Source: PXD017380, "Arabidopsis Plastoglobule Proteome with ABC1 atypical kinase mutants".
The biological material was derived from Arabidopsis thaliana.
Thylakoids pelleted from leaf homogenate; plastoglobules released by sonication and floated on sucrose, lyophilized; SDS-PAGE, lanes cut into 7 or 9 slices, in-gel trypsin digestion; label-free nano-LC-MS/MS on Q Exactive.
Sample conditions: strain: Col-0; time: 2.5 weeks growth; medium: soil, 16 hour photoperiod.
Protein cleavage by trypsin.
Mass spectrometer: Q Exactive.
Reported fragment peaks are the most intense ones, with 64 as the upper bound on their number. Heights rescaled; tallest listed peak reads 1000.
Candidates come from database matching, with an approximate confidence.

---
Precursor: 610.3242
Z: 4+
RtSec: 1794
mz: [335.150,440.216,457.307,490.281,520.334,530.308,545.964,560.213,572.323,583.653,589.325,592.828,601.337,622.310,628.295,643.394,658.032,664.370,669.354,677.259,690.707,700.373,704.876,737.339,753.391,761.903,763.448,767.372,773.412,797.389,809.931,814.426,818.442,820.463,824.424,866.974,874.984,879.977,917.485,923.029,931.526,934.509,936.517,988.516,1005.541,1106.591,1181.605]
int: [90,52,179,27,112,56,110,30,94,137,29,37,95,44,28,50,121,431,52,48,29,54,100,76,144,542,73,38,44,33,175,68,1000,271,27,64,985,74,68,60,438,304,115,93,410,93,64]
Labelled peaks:
m/z 572.323: y5
m/z 700.373: y6 +Q
m/z 814.426: y7 +N
m/z 1181.605: y11
m/z 669.354: y12^2 +R
m/z 704.876: y13^2 +A
m/z 761.903: y14^2 +N
m/z 818.442: y15^2 +L
m/z 545.964: y15^3
m/z 874.984: y16^2 +I
m/z 583.653: y16^3
m/z 931.526: y17^2 +I
m/z 797.389: y7-17
m/z 753.391: y14-17^2
m/z 809.931: y15-17^2
m/z 923.029: y17-17^2
m/z 560.213: b5-17
Candidates:
1. NGYNQIILNARPNGVNQDGKPR (90%)
Mods: none
Elemental formula: C103H168N36O33
Monoisotopic mass: 2437.2575 Da
Share of listed intensity explained: 56%
Bond coverage: 10 of 21
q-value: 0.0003
Neutral mass: 2437.268 Da
Order not shown by the fragments: N1-Q5, P12-V15, D18-R22